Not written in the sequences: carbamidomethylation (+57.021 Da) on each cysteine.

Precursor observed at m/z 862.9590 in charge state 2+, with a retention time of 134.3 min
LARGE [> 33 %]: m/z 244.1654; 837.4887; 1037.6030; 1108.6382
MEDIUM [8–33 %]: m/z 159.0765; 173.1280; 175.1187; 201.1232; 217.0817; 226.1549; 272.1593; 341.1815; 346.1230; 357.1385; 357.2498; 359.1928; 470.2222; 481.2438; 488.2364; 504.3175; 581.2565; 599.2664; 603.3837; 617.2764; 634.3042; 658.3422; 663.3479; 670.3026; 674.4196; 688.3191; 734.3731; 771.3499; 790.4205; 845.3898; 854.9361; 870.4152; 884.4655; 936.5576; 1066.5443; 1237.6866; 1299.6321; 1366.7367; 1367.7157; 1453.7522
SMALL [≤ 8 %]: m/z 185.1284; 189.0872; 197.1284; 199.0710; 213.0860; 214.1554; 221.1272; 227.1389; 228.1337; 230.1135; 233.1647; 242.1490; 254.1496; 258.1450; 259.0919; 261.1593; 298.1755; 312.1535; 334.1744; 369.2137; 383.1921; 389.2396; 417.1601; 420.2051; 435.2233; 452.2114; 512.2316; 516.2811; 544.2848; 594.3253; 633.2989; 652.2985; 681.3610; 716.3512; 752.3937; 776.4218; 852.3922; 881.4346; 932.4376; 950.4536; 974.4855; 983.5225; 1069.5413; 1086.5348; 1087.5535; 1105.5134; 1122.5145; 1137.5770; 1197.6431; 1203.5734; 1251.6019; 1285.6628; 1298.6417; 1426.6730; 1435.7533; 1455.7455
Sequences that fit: {"TGLSEEATVYAVFIPK": "99%"}
PTMs: none
Formula: C80H125N17O25
Calculated monoisotopic mass: 1723.9033 Da
Precursor error: +0.1 ppm
Species: Aquifex aeolicus
Order not shown by the fragments: T1-G2, P15-K16
Peaks accounted for:
159.08,b2
173.13,LS-28 internal
189.09,SE-28 internal
199.07,SE-18 internal
201.12,LS internal
217.08,SE internal
226.15,y2-18
227.14,y2-17
233.16,FI-28 internal
244.17,y2
254.15,b3-18
258.15,GLS internal
259.09,EE internal
261.16,FI internal
272.16,b3
334.17,VYA internal
341.18,b4-18
346.12,SEE internal
357.25,y3
359.19,b4
417.16,SEEA internal
435.22,ATVY internal
470.22,b5-18
481.24,YAVF internal
488.24,b5
504.32,y4
599.27,b6-18
603.38,y5
617.28,b6
670.30,b7-18
674.42,y6
688.32,b7
771.35,b8-18
837.49,y7
870.42,b9-18
936.56,y8
1037.60,y9
1108.64,y10
1122.51,b11
1203.57,b12-18
1237.69,y11
1366.74,y12
1435.75,y13-18
1453.75,y13

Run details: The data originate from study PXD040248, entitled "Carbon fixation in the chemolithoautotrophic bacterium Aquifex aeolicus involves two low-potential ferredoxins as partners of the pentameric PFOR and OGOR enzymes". Sample organism: Aquifex aeolicus. Experimental condition: strain: VF5; material: cells; medium: SME mineral medium with thiosulfate under H2/CO2; time: late exponential phase; extract: total protein extract (5% SDS), S-Trap digestion. Cleavage enzyme: trypsin. Fragment spectra were generated by HCD and measured on Q Exactive.